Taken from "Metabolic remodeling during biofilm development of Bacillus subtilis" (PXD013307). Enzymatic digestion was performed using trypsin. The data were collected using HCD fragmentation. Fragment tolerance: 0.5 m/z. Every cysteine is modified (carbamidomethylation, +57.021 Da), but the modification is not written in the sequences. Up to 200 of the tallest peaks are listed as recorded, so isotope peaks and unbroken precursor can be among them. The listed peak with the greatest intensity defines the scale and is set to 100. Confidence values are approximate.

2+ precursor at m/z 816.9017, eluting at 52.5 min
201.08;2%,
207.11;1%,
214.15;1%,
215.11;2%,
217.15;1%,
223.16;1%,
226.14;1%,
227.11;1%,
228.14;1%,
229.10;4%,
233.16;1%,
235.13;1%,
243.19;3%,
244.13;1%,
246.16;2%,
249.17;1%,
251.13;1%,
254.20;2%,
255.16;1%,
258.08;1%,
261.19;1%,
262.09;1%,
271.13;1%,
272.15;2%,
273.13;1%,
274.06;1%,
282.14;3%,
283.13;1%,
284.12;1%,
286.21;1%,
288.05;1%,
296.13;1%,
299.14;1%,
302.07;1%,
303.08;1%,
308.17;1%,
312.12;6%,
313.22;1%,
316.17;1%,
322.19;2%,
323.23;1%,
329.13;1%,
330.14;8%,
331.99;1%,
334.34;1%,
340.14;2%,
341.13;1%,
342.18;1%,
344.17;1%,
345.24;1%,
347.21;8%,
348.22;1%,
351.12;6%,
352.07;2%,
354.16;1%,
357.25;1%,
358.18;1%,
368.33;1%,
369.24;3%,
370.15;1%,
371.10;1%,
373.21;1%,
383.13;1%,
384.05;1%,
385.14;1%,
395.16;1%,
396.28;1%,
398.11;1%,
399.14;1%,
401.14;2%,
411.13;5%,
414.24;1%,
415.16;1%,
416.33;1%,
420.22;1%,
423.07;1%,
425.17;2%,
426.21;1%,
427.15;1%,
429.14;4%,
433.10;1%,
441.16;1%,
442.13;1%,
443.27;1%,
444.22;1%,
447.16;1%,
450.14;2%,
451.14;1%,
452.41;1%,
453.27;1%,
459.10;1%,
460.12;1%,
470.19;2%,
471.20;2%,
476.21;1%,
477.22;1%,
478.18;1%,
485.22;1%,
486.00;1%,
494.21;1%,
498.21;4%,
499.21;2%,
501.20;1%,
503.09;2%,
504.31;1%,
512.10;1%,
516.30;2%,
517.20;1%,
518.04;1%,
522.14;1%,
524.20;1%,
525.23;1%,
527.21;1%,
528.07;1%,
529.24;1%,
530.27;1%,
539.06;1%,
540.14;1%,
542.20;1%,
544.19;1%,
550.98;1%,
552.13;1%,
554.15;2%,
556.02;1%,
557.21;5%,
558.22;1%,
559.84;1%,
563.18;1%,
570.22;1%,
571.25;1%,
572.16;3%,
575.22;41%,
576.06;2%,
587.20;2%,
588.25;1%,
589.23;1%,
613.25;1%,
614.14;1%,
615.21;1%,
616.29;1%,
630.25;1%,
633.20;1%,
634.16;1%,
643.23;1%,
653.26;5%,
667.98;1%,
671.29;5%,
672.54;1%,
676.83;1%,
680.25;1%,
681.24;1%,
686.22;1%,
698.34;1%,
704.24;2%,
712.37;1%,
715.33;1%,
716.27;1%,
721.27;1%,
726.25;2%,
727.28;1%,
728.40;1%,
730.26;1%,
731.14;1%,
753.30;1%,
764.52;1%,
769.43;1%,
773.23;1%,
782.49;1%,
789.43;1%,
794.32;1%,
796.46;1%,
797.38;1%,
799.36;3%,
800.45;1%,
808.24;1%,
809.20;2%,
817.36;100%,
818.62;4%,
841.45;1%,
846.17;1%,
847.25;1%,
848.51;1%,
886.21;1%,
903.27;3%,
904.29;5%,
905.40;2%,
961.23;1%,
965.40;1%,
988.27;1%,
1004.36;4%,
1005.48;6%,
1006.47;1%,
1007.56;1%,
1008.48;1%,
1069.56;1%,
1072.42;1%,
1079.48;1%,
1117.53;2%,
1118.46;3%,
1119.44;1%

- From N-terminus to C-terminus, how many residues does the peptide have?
  It contains 14 residues.

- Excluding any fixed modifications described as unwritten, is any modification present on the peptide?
  Yes, the peptide is modified: cyclisation to pyroglutamate on the N-terminus.

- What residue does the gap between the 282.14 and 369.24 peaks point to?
  Gap: 87.10 | Match: serine (S) | Residue mass: 87.03

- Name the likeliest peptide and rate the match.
  (-17.03)-QAVSFLTGMQHQFR
Probability correct: 99%
Close rivals: none

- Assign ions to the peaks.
  322.19 (y2) | 450.14 (y3) | 587.20 (y4) | 715.33 (y5) | 1004.36 (y8) | 1117.53 (y9) | 282.14 (b3) | 369.24 (b4) | 516.30 (b5) | 351.12 (b4-H2O) | 498.21 (b5-H2O) | 254.20 (a3) | 352.07 (b4-H2O isotope) | 370.15 (b4 isotope) | 451.14 (y3 isotope) | 517.20 (b5 isotope)

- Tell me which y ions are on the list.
  y2, y3, y4, y5, y8 and y9.